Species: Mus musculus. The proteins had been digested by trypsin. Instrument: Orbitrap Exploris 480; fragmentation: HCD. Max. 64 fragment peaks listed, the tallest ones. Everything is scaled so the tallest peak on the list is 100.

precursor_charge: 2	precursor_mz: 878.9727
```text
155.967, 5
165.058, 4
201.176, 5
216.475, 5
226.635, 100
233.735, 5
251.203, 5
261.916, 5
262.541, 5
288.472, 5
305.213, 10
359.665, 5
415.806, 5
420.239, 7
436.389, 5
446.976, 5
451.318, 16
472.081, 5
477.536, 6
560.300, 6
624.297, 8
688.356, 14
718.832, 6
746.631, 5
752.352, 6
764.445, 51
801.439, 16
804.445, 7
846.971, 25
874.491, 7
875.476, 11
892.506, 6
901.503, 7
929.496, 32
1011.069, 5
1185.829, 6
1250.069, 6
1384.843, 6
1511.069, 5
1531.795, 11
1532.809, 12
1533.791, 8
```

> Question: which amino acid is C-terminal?
K = lysine.

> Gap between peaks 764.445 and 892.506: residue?
The two peaks differ by 128.061; this matches glutamine (Q), residue mass 128.059.

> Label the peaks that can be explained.
451.32 is y1 | 764.45 is y4 | 892.51 is y5 | 420.24 is b1 | 624.30 is b3 | 752.35 is b4 | 874.49 is y5-H2O | 875.48 is y5-NH3 | 560.30 is b3-CH4SO | 688.36 is b4-CH4SO | 801.44 is b5-CH4SO | 929.50 is b6-CH4SO | 846.97 is precursor-CH4SO^2 | 305.21 is intact tag

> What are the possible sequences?
1. (tmtpro)-DGM(ox)QLQPSEK(tmtpro), 99%

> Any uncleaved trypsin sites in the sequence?
No missed sites.

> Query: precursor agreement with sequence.
The calculated m/z is 878.9734, so the error is -0.8 ppm.

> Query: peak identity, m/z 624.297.
Peak at m/z 624.297, assigned b3: the first 3 residues (DGM), charge 1+.

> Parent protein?
Obscurin (Obscn, A2AAJ9), residues 2367 to 2376.